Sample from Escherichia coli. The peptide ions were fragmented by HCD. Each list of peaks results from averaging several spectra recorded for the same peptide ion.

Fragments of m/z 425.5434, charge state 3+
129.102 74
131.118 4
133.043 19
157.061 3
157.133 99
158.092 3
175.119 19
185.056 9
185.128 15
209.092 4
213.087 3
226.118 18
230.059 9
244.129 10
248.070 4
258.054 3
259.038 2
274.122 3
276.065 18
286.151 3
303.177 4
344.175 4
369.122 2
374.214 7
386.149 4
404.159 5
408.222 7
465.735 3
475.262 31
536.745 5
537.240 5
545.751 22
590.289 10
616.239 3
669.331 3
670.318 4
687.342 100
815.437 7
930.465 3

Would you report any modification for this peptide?
Yes, the peptide carries carbamidomethylation on C3.

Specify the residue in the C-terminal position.
R = arginine.

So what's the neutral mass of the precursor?
Taking the proton mass 1.00728 off the m/z and then multiplying by 3 gives 1273.608 Da.

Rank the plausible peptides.
  ALC(+57.02)DKPDTAQR (prob. 0.99)

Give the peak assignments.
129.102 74 n/a
131.118 4 n/a
133.043 19 imm(C(cam))
157.061 3 n/a
157.133 99 a2
158.092 3 y1-NH3
175.119 19 y1
185.056 9 n/a
185.128 15 b2
209.092 4 n/a
213.087 3 PD internal
226.118 18 n/a
230.059 9 n/a
244.129 10 DK internal
248.070 4 C(+57.02)D-CO internal
258.054 3 n/a
259.038 2 n/a
274.122 3 LC(+57.02) internal
276.065 18 C(+57.02)D internal
286.151 3 y2-NH3
303.177 4 y2
344.175 4 y6²⁺
369.122 2 n/a
374.214 7 y3
386.149 4 n/a
404.159 5 C(+57.02)DK internal
408.222 7 y7²⁺
465.735 3 y8²⁺
475.262 31 y4
536.745 5 y9-H2O²⁺
537.240 5 y9-NH3²⁺
545.751 22 y9²⁺
590.289 10 y5
616.239 3 n/a
669.331 3 y6-H2O
670.318 4 y6-NH3
687.342 100 y6
815.437 7 y7
930.465 3 y8